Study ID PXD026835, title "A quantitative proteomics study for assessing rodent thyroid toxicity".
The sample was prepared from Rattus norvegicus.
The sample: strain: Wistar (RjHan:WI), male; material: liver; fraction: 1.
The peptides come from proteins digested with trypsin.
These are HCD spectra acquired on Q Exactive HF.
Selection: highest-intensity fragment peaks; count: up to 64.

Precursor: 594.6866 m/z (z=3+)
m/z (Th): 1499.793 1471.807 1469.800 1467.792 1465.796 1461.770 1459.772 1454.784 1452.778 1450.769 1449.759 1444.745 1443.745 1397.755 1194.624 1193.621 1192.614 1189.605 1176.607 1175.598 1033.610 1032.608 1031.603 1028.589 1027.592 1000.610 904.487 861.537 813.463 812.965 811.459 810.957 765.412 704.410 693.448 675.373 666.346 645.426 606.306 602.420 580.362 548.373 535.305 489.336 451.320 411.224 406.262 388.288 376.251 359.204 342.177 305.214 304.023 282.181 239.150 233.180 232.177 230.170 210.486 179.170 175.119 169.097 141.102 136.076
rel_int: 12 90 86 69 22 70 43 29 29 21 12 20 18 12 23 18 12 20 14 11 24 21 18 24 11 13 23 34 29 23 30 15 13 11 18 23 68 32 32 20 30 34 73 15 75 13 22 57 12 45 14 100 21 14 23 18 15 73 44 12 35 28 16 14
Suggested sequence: (tmtpro)-TEMVRPALEK(tmtpro)
Estimated probability: 99%
Modified residues: a TMTpro tag on the N-terminus and a TMTpro tag on K10 | Precursor mass error: +0.7 ppm | Explained intensity: 24% | Backbone bonds with an ion: 8 of 9 | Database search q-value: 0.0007 | Precursor neutral mass: 1781.038 Da
Peak annotations: [(305.214, "tag ion"), (406.262, "b1"), (451.320, "y1"), (535.305, "b2"), (580.362, "y2"), (666.346, "b3"), (693.448, "y3"), (765.412, "b4"), (861.537, "y5"), (904.487, "b5-NH3"), (1000.610, "y6-NH3")]